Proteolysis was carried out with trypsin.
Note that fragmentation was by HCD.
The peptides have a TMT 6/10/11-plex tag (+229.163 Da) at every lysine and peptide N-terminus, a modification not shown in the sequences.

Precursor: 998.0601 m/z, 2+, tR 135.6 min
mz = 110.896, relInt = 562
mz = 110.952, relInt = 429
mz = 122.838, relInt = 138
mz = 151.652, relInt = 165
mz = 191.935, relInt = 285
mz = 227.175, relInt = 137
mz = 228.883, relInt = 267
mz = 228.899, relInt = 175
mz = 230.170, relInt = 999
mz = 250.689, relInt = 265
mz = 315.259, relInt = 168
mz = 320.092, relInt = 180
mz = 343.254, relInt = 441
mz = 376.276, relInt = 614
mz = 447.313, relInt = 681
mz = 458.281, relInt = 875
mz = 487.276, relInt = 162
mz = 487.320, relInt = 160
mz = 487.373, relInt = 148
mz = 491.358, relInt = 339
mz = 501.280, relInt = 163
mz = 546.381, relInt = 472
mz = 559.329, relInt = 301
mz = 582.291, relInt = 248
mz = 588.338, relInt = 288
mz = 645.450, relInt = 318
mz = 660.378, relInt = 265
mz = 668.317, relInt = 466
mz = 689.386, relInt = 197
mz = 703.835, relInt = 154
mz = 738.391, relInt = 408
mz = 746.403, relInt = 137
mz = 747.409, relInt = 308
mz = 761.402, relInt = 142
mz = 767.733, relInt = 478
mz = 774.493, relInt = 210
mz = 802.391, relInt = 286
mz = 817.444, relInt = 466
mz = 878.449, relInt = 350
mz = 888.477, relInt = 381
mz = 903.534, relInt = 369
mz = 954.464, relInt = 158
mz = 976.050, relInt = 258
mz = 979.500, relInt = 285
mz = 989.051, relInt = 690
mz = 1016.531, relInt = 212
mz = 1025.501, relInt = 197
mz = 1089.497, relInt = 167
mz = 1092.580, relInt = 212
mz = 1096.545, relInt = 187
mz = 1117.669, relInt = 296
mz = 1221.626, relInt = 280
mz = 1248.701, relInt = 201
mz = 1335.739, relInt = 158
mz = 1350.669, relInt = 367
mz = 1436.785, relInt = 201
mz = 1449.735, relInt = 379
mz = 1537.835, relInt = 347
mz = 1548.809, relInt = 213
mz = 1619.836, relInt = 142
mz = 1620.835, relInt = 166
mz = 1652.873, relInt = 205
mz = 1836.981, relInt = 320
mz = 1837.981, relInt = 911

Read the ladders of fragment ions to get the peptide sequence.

The precursor appears at m/z 998.0601 with charge 2+; its neutral mass is 1994.106 Da.

Here is the y series, read from the C-terminus and starting from water plus a proton (19.018):
y1 376.276: +357.258 = K(+229.16)
y2 447.313: +71.037 = A
y3 546.381: +99.068 = V
y4 645.450: +99.069 = V
y5 774.493: +129.043 = E
y6 903.534: +129.041 = E
y8 1117.669: +214.135 = a gap that fits L/I + T (order open)
y9 1248.701: +131.032 = M
y10 1335.739: +87.038 = S
y11 1436.785: +101.046 = T
y12 1537.835: +101.050 = T
y13 1652.873: +115.038 = D
The whole peptide (MH+) lies 342.24 above the last y ion, matching L/I with the terminal +229.16

b fragments, read from the N-terminus, starting with one proton (1.007):
b1 343.254: +342.247 = L/I with the terminal +229.16
b2 458.281: +115.027 = D
b3 559.329: +101.048 = T
b4 660.378: +101.049 = T
b5 747.409: +87.031 = S
b6 878.449: +131.040 = M
b7 979.500: +101.051 = T
b8 1092.580: +113.080 = L/I
b9 1221.626: +129.046 = E
b10 1350.669: +129.043 = E
b11 1449.735: +99.066 = V
b12 1548.809: +99.074 = V
b13 1619.836: +71.027 = A
MH+ minus water minus the last b ion: 357.27 = K(+229.16)

The peptide in the match is IDTTSMTIEEVVAK, at 1994.101 Da by calculation. The steps do not tell L from I, so the letters chosen there are not shown by the ladders.

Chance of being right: 99%
Ions assigned:
whole tag	230.170
a1	315.259
b1	343.254
y1	376.276
y2	447.313
b2	458.281
y3	546.381
b3	559.329
y4	645.450
b4	660.378
b5	747.409
y5	774.493
b6	878.449
y6	903.534
b7	979.500
precursor-H2O^2	989.051
b8	1092.580
y8	1117.669
b9	1221.626
y9	1248.701
y10	1335.739
b10	1350.669
y11	1436.785
b11	1449.735
y12	1537.835
b12	1548.809
b13	1619.836
b13 iso1	1620.835
y13	1652.873
Likely co-fragmented peptide: NMITGAAQM(+15.99)DGAILVVAATDGPM(+15.99)PQTR/3 at m/z 997.50, with y4 501.280, b3 588.338, b4 689.386, b5 746.403, y7 802.391, b6 817.444, b7 888.477, y10 1089.497